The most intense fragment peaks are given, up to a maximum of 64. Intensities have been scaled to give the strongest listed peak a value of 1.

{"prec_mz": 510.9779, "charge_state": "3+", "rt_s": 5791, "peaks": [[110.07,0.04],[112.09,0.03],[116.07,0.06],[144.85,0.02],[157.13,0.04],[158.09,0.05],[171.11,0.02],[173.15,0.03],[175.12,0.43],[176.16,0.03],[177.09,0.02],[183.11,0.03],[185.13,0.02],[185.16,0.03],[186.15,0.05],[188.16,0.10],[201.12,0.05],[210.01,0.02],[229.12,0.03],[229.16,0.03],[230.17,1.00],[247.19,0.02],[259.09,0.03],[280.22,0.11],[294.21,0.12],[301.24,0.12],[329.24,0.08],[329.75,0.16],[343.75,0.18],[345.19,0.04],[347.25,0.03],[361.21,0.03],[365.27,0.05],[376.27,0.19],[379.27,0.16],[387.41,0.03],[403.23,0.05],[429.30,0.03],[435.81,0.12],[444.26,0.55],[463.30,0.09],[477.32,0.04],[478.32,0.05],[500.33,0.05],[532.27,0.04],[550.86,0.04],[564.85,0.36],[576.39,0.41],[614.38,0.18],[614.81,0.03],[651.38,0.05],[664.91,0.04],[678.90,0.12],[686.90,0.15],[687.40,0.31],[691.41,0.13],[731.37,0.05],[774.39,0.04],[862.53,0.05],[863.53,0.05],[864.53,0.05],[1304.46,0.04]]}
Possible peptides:
1. [TMT6plex]-K[TMT6plex]VALEEVER 99%
Molecular formula: C62[13C]8H121N15[15N]2O20 | Precursor error: -4.2 ppm | Backbone bonds with an ion: 8 of 8 | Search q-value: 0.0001 | Neutral mass: 1529.912 Da | Residues the ladder does not order: none
Assignments: imm(R-NH3) at 112.09; y1-NH3 at 158.09; y1 at 175.12; intact tag at 230.17; b1 2+ at 294.21; b2 2+ at 343.75; b3 2+ at 379.27; y3 at 403.23; b4 2+ at 435.81; b5 2+ at 500.33; y4 at 532.27; b6 2+ at 564.85; b7 2+ at 614.38; b8 2+ at 678.90; y6 at 774.39

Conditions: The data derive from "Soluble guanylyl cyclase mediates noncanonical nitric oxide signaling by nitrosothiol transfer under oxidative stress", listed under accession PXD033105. Organisms in this study: Mus musculus and Rattus norvegicus. Cleavage enzyme: trypsin. Note that the instrument was Q Exactive HF.